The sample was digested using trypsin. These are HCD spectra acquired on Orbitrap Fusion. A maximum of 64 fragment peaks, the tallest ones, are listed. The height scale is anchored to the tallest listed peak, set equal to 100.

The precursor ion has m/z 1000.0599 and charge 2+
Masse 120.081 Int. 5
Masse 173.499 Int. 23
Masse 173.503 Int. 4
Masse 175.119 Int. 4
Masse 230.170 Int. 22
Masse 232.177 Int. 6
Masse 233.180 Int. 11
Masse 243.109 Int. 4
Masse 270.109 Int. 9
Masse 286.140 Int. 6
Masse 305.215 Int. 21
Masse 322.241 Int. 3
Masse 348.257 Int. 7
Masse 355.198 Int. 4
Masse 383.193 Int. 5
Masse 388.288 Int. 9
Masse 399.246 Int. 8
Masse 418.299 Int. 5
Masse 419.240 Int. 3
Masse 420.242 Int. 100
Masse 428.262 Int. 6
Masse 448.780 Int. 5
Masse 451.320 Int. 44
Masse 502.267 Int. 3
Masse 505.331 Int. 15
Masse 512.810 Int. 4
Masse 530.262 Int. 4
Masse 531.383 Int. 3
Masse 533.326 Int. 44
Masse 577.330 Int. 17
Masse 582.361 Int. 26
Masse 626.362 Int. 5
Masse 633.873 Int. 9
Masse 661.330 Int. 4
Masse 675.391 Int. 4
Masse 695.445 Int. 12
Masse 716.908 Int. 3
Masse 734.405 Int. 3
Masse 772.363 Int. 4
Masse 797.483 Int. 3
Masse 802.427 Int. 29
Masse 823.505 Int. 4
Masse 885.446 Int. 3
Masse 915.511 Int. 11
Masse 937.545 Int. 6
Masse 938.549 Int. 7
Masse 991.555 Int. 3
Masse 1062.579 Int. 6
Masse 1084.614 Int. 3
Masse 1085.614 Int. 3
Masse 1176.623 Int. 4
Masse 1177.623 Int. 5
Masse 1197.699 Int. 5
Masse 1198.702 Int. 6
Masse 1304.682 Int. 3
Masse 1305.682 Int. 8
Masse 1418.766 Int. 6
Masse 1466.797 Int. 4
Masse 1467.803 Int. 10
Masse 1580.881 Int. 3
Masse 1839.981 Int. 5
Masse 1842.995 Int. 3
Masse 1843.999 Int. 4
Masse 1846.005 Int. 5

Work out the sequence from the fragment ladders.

Precursor m/z 1000.0599 at 2+ works out to 1998.105 Da neutral mass.

From the C-terminus, the y series, with water plus one proton (19.018) as its origin:
y1 451.320: +432.302 = K(+304.21)
y2 582.361: +131.041 = M
y3 695.445: +113.084 = L/I
y4 823.505: +128.060 = Q
y5 937.545: +114.040 = N
y6 1084.614: +147.069 = F
y7 1197.699: +113.085 = L/I
y ion 1466.797: +269.098 = a gap, not read here
From the last y ion to the whole peptide (MH+): 532.32 = a gap (could be D + L/I, or E + V, or M + P, after taking off the terminal +304.21, in either order)

b series, N-terminal residue first, counted from a proton (1.007):
b1 420.242: +419.235 = D with the terminal +304.21
b2 533.326: +113.084 = L/I
b ion 802.427: +269.101 = a gap, not read here
b ion 915.511: +113.084 = L/I
b ion 1062.579: +147.068 = F
b ion 1176.623: +114.044 = N
b ion 1304.682: +128.059 = Q
Subtracting water and the last b ion from MH+: 676.42 = a gap, not read here

Result: (+304.21)-DL<269.101>LFNQLMK(+304.21), incomplete where a mass is shown. Leu and Ile weigh the same, so both are written L.

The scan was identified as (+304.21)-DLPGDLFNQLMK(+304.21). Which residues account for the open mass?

269.101: PGD, 269.101 by calculation
The whole peptide comes to 1998.111 Da, against 1998.105 measured.

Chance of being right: 99%
Ions assigned: 120.081 imm. F, 243.109 int NQ, 270.109 int PGD, 286.140 int GDL, 305.215 tag ion, 383.193 int LPGD, 420.242 b1, 451.320 y1, 505.331 a2, 530.262 int PGDLF, 533.326 b2, 582.361 y2, 695.445 y3, 802.427 b5, 823.505 y4, 915.511 b6, 937.545 y5, 938.549 y5 iso1, 991.555 parent-NH3(2+), 1062.579 b7, 1084.614 y6, 1085.614 y6 iso1, 1176.623 b8, 1197.699 y7, 1198.702 y7 iso1, 1304.682 b9, 1466.797 y10